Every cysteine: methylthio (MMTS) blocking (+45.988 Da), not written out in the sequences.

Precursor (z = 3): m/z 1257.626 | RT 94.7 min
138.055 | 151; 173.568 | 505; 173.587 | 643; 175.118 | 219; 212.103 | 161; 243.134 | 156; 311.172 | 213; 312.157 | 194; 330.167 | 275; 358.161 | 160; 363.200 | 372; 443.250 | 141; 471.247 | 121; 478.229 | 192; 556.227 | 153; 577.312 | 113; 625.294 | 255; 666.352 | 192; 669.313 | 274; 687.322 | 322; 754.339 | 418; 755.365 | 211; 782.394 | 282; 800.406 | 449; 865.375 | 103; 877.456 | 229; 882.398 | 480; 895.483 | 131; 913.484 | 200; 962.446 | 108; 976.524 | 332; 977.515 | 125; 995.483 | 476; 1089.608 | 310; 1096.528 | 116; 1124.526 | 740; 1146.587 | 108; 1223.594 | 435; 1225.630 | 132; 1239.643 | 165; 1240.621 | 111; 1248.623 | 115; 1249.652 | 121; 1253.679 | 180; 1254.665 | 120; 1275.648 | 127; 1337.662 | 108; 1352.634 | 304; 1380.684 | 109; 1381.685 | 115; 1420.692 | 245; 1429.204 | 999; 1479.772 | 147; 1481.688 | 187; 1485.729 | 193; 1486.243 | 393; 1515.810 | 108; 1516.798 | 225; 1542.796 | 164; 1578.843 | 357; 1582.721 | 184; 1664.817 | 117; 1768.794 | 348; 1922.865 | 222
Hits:
- LSELEDLLPSRPEVPNVIGETEEVELQEFDSTR selected as M+1 90%
Modified residues: none; Elemental formula: C163H261N41O61; Monoisotopic mass: 3768.8582 Da; Observed mass: 3769.856 Da (M+1 peak); Order taken from the database: L1-E3, E5-D6, S10-R11, P12-E13, P15-N16, V17-I18, G19-E20, S31-T32
Annotated peaks:
- 175.118: y1 +R
- 363.200: y3 +ST
- 478.229: y4 +D
- 625.294: y5 +F
- 754.339: y6 +E
- 882.398: y7 +Q
- 995.483: y8 +L
- 1124.526: y9 +E
- 1223.594: y10 +V
- 1352.634: y11 +E
- 1481.688: y12 +E
- 1582.721: y13 +T
- 1768.794: y15 +GE
- 1096.528: y19++
- 1380.684: y24++
- 1429.204: y25++ +P
- 1485.729: y26++ +L
- 330.167: b3 +LSE
- 443.250: b4 +L
- 687.322: b6 +ED
- 800.406: b7 +L
- 913.484: b8 +L
- 1253.679: b11 +PSR
- 1479.772: b13 +PE
- 1578.843: b14 +V
- 895.483: b16++ +PN
- 865.375: y7-NH3
- 1420.692: y25-NH3++
- 312.157: b3-H2O
- 669.313: b6-H2O
- 782.394: b7-H2O
- 212.103: internal PN
- 243.134: internal EL
- 311.172: internal VPN
- 358.161: internal LED
- 471.247: internal LEDL
- 1486.243: y26++ 13C

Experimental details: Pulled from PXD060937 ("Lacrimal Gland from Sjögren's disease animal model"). The sample derives from Mus musculus. Sample conditions: material: lacrimal gland; strain: BALB/c; health: healthy control; time: 38 weeks of age; extract: urea lysate, S-Trap tryptic digest. The digestion used trypsin. Precursors were fragmented using HCD; instrument: Orbitrap Fusion ETD.